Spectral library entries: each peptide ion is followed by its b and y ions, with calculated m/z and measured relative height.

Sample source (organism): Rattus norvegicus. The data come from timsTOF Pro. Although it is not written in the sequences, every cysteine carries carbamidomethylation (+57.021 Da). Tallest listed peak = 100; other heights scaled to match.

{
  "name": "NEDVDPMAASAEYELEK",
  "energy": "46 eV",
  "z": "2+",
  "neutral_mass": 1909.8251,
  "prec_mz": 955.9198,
  "peak_mz": [573.215, 359.120, 968.457, 458.188, 1110.531, 276.155, 1552.720, 244.093, 1453.651, 810.388, 1338.625, 1039.494, 881.425, 872.345, 389.239, 943.383, 1230.494, 1667.747, 681.345, 518.282],
  "rel": [100, 87, 73, 62, 60, 59, 57, 56, 49, 46, 42, 40, 33, 31, 28, 18, 17, 15, 10, 7],
  "label": ["b5+", "b3+", "y8+", "b4+", "y10+", "y2+", "y14+", "b2+", "y13+", "y6+", "y12+", "y9+", "y7+", "b8+", "y3+", "b9+", "b12+", "y15+", "y5+", "y4+"]
}

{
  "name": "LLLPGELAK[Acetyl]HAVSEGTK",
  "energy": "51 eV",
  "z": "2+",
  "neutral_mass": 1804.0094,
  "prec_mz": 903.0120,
  "peak_mz": [828.421, 521.257, 1069.564, 227.175, 1465.765, 998.527, 691.362, 620.325, 623.376, 305.182, 340.259, 1182.648, 434.225, 1368.712, 437.312, 977.603, 807.497, 1185.699, 1284.767, 1114.662, 1311.690, 248.160, 736.460, 1578.849, 494.334, 1500.842, 1371.799, 1658.911, 1557.864],
  "rel": [100, 75, 72, 62, 56, 54, 49, 39, 36, 29, 25, 22, 20, 15, 10, 10, 9, 9, 8, 8, 8, 6, 6, 5, 4, 3, 2, 1, 1],
  "label": ["y8+", "y5+", "y10+", "b2+", "y14+", "y9+", "y7+", "y6+", "b6+", "y3+", "b3+", "y11+", "y4+", "y13+", "b4+", "b9+", "b8+", "b11+", "b12+", "b10+", "y12+", "y2+", "b7+", "y15+", "b5+", "b14+", "b13+", "b16+", "b15+"]
}

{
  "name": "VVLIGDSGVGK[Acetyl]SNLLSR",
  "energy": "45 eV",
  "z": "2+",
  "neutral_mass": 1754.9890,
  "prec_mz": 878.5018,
  "peak_mz": [312.228, 916.521, 1331.691, 482.334, 1381.769, 1159.643, 199.144, 1072.611, 375.235, 262.151, 1015.589, 689.394, 597.361, 1444.775, 602.362, 425.312, 840.483, 1274.670, 488.319, 684.393, 741.414, 859.500, 1067.609, 1557.859],
  "rel": [100, 58, 51, 37, 34, 32, 32, 32, 31, 31, 27, 26, 25, 23, 20, 19, 19, 18, 17, 16, 15, 14, 12, 4],
  "label": ["b3+", "y8+", "y13+", "b5+", "b14+", "y11+", "b2+", "y10+", "y3+", "y2+", "y9+", "y6+", "b6+", "y14+", "y5+", "b4+", "b9+", "y12+", "y4+", "b7+", "b8+", "y7+", "b11+", "y15+"]
}

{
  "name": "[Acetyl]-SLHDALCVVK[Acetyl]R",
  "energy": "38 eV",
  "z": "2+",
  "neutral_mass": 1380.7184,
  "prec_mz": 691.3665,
  "peak_mz": [495.220, 816.476, 1002.540, 703.392, 566.257, 543.361, 887.513, 839.372, 345.224, 679.341, 380.193, 1139.599, 1037.508, 444.293, 938.440],
  "rel": [100, 90, 86, 73, 69, 62, 59, 48, 46, 44, 41, 38, 34, 28, 28],
  "label": ["b4+", "y6+", "y8+", "y5+", "b5+", "y4+", "y7+", "b7+", "y2+", "b6+", "b3+", "y9+", "b9+", "y3+", "b8+"]
}

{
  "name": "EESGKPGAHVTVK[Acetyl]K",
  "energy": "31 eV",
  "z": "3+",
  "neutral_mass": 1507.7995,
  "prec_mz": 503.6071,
  "peak_mz": [317.218, 582.348, 266.124, 489.790, 681.854, 690.386, 978.573, 377.235, 553.838, 616.403, 756.352, 881.520, 447.209, 441.264, 1106.668, 824.499, 893.411, 753.462, 416.287, 259.092, 596.801, 1192.596, 625.864, 517.334],
  "rel": [100, 57, 54, 52, 52, 50, 50, 45, 43, 43, 40, 37, 34, 32, 31, 31, 29, 28, 26, 25, 25, 24, 23, 18],
  "label": ["y2+", "y11++", "b5++", "y9++", "b13++", "y13++", "y9+", "y6++", "y10++", "y5+", "b8+", "y8+", "b9++", "y8++", "y10+", "y7+", "b9+", "y6+", "y3+", "b2+", "b12++", "b12+", "y12++", "y4+"]
}

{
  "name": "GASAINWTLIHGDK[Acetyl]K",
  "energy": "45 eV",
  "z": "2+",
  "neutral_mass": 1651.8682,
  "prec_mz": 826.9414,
  "peak_mz": [489.267, 739.410, 287.135, 400.219, 953.541, 626.326, 216.098, 1595.854, 852.494, 1253.664, 432.245, 514.262, 700.341, 1139.621, 317.218, 1437.785, 914.473, 1164.616, 1506.770, 1027.557, 801.389, 1336.664, 1366.748],
  "rel": [100, 79, 78, 68, 64, 57, 43, 40, 39, 33, 29, 29, 29, 29, 27, 27, 27, 26, 24, 17, 13, 11, 5],
  "label": ["y4+", "y6+", "b4+", "b5+", "y8+", "y5+", "b3+", "y14+", "y7+", "y10+", "y3+", "b6+", "b7+", "y9+", "y2+", "y12+", "b9+", "b11+", "b14+", "b10+", "b8+", "b13+", "y11+"]
}

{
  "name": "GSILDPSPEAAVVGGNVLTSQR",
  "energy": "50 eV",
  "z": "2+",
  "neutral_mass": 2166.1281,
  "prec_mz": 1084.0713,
  "peak_mz": [670.341, 486.256, 931.496, 874.474, 767.393, 967.473, 1137.579, 1200.670, 258.145, 817.453, 1236.647, 1038.510, 1271.707, 703.410, 1293.668, 604.341, 491.257, 303.178, 390.210, 1030.564, 1129.632, 1350.690, 1497.802, 896.436, 371.229, 1681.887, 1464.733, 1400.749, 583.309, 1676.885],
  "rel": [100, 97, 65, 54, 53, 49, 48, 47, 40, 40, 40, 39, 39, 36, 33, 32, 30, 29, 29, 28, 26, 26, 21, 20, 14, 13, 11, 6, 5, 5],
  "label": ["b7+", "b5+", "y9+", "y8+", "b8+", "b10+", "b12+", "y12+", "b3+", "y7+", "b13+", "b11+", "y13+", "y6+", "b14+", "y5+", "y4+", "y2+", "y3+", "y10+", "y11+", "b15+", "y15+", "b9+", "b4+", "y17+", "b16+", "y14+", "b6+", "b18+"]
}

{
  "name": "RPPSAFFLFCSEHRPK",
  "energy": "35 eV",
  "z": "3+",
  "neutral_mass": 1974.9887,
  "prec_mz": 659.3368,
  "peak_mz": [656.352, 753.400, 660.830, 913.431, 458.756, 457.219, 910.451, 612.305, 537.326, 666.368, 530.753, 1063.572, 244.166, 509.283, 587.295, 734.364, 916.504, 1060.499, 1320.652, 803.420, 866.922, 861.925, 400.267, 532.290, 1173.583, 915.449],
  "rel": [100, 91, 83, 66, 46, 45, 45, 43, 43, 42, 37, 37, 36, 36, 36, 34, 32, 30, 27, 26, 26, 25, 23, 23, 19, 6],
  "label": ["b6+", "y6+", "y10++", "y7+", "b8++", "y7++", "y15++", "b10++", "y4+", "y5+", "y8++", "b9+", "y2+", "b5+", "y9++", "y11++", "b8+", "y8+", "y10+", "b7+", "b14++", "y14++", "y3+", "b9++", "y9+", "b15++"]
}

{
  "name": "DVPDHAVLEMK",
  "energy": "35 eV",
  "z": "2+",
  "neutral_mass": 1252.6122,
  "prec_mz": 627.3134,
  "peak_mz": [690.385, 520.280, 942.471, 1039.524, 976.473, 734.347, 564.241, 619.348, 1107.514],
  "rel": [100, 89, 61, 61, 53, 50, 44, 29, 22],
  "label": ["y6+", "y4+", "y8+", "y9+", "b9+", "b7+", "b5+", "y5+", "b10+"]
}

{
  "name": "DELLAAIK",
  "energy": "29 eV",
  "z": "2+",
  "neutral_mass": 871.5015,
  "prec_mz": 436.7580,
  "peak_mz": [515.355, 402.271, 260.197, 331.234, 358.161, 628.439],
  "rel": [100, 64, 42, 40, 38, 31],
  "label": ["y5+", "y4+", "y2+", "y3+", "b3+", "y6+"]
}

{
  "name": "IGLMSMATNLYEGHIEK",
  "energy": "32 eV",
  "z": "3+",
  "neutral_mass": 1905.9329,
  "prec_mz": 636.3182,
  "peak_mz": [637.822, 759.858, 897.432, 1102.553, 712.362, 526.298, 875.426, 1274.638, 1405.678],
  "rel": [100, 81, 76, 48, 41, 36, 29, 8, 8],
  "label": ["y11++", "b14++", "y16++", "y9+", "y6+", "y4+", "y7+", "y11+", "y12+"]
}

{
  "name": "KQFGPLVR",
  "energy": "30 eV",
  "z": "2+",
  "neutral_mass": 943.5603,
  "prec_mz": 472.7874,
  "peak_mz": [816.473, 688.414, 541.346, 671.388, 257.161, 461.251, 484.324, 404.229, 770.456, 387.271],
  "rel": [100, 79, 47, 40, 33, 29, 21, 17, 15, 11],
  "label": ["y7+", "y6+", "y5+", "b6+", "b2+", "b4+", "y4+", "b3+", "b7+", "y3+"]
}